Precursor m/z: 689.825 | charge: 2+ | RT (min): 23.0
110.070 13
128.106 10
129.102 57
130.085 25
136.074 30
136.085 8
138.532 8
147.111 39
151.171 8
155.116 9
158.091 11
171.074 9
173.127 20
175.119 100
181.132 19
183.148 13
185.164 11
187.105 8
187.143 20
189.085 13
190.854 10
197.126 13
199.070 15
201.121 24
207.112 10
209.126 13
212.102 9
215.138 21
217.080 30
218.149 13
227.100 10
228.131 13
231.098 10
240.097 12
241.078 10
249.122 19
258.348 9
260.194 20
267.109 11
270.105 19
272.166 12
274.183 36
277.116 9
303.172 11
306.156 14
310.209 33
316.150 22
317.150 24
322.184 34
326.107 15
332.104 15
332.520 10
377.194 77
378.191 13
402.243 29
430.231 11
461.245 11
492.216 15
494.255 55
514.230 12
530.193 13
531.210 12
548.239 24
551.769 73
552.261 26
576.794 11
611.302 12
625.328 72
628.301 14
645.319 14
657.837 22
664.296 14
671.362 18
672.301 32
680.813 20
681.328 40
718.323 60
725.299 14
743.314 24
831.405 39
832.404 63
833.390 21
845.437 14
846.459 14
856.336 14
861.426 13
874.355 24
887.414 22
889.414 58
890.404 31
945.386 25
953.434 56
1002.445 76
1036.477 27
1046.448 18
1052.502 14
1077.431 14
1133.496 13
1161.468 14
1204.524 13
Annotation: 175.119: y1 +R, 377.194: y3 +MA, 492.216: y4 +D, 718.323: y6 +PE, 831.405: y7 +L, 494.255: y8++ +R, 551.769: y9++ +D, 277.116: b2 +FE, 548.239: b4 +DR, 887.414: b7 +LPE, 1002.445: b8 +D, 1133.496: b9 +M, 1204.524: b10 +A, 158.091: y1-NH3, 531.210: b4-NH3, 249.122: a2, 680.813: precursor-H2O++
Possible peptides: {"FEDRLPEDMAR": "confident"}
Modifications: none
Monoisotopic mass: 1377.6347 Da
Explained intensity: 28%
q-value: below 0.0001
Order not fixed by the main ion series: F1-E2, P6-E7

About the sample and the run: Cleavage enzyme: trypsin. Precursors were fragmented using HCD; instrument: Orbitrap Fusion Lumos.